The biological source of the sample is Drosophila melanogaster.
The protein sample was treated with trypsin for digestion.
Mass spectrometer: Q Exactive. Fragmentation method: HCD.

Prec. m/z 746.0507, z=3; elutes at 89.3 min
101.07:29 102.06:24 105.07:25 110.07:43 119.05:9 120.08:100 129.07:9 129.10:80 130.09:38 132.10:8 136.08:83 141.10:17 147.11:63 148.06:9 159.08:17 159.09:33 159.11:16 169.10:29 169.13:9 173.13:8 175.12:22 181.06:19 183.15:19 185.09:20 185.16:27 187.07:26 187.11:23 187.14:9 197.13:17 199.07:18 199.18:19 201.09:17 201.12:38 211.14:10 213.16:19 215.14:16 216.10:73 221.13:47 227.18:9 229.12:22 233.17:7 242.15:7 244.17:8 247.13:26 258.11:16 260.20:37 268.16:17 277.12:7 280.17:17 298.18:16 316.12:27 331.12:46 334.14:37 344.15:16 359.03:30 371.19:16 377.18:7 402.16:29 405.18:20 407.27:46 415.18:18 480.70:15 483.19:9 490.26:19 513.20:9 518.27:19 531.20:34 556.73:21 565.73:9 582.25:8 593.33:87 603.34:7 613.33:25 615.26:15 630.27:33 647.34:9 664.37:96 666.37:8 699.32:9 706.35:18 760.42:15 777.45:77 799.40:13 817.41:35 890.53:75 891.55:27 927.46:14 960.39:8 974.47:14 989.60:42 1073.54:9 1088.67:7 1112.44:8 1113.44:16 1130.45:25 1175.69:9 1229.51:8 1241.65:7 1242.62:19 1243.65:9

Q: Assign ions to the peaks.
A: 147.11 y1 +K, 260.20 y2 +L, 407.27 y3 +F, 593.33 y5 +GE, 664.37 y6 +A, 777.45 y7 +L, 890.53 y8 +L, 989.60 y9 +V, 1088.67 y10 +V, 216.10 b2 +SQ, 331.12 b3 +D, 402.16 b4 +A, 531.20 b5 +E, 630.27 b6 +V, 960.39 b10, 129.10 y1-18, 130.09 y1-17, 647.34 y6-17, 760.42 y7-17, 199.07 b2-17, 513.20 b5-18, 1130.45 b12-18, 242.15 int LAG, 258.11 int AGE, 316.12 int DAE, 334.14 int GEF, 371.19 int LAGE, 405.18 int AGEF, 415.18 int DAEV, 101.07 imm Q, 102.06 imm E, 120.08 imm F

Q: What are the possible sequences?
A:
1. SQDAEVGDGTTSVVLLAGEFLK (prob. 99%)

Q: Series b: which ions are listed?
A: b2, b3, b4, b5, b6 and b10.